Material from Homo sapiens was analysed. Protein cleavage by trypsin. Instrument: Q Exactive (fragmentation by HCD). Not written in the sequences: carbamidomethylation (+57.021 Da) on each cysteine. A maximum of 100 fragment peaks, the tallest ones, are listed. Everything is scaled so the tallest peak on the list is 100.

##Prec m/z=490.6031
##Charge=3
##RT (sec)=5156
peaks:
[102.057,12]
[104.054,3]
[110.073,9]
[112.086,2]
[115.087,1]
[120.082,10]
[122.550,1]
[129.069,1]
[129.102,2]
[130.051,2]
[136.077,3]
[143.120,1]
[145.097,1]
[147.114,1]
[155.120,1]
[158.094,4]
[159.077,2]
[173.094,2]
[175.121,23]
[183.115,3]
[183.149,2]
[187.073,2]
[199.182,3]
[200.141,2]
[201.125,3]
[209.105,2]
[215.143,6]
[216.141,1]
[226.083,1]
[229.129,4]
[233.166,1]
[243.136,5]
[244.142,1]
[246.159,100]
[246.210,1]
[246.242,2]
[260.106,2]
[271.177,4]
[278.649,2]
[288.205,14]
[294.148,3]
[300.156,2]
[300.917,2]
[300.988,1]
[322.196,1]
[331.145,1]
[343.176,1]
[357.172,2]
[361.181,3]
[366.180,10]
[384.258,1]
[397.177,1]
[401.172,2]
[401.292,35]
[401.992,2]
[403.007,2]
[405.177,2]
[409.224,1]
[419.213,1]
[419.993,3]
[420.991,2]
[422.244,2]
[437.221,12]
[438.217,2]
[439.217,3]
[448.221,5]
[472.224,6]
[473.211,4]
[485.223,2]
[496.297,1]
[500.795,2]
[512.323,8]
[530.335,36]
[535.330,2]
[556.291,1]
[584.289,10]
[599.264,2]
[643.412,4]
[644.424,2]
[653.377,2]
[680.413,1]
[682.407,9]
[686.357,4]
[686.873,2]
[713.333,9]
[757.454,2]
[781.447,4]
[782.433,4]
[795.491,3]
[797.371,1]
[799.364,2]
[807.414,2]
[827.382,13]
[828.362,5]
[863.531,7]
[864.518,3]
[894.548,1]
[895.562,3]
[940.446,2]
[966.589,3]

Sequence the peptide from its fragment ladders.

The neutral mass calculated from the precursor m/z 490.6031 and charge 3+ is 1468.787 Da.

y ions in order from the C-terminus, measured from water plus a proton (19.018):
y1 175.121: +156.103 = R
y2 288.205: +113.084 = L/I
y3 401.292: +113.087 = L/I
y4 530.335: +129.043 = E
y5 643.412: +113.077 = L/I
y6 757.454: +114.042 = N
MH+ minus the last y ion: 712.34 = a gap that this step does not resolve

b ions, from the N-terminus, starting at a proton (1.007):
b 366.180: +365.173 = a gap that this step does not resolve
b 437.221: +71.041 = A
b 584.289: +147.068 = F
b 713.333: +129.044 = E
b 827.382: +114.049 = N

That gives [365.173]AFENLELLR; these steps do not settle the rest. Any L could be I.

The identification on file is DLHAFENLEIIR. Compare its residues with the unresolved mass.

365.173 Da is DLH, whose residues add up to 365.170.
Its calculated mass is 1468.767 Da, and the precursor gives 1468.787.

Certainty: 0.99
Annotation:
102.057,imm(E)
110.073,imm(H)
120.082,imm(F)
158.094,y(1)-NH3
175.121,y(1)
201.125,a(2)
209.105,HA internal
215.143,LE-CO internal
243.136,LE internal
271.177,y(2)-NH3
288.205,y(2)
357.172,b(6) 2+
366.180,b(3)
384.258,y(3)-NH3
401.292,y(3)
409.224,a(4)
419.213,b(4)-H2O
437.221,b(4)
485.223,HAFE internal
512.323,y(4)-H2O
530.335,y(4)
556.291,a(5)
584.289,b(5)
643.412,y(5)
713.333,b(6)
757.454,y(6)
827.382,b(7)
940.446,b(8)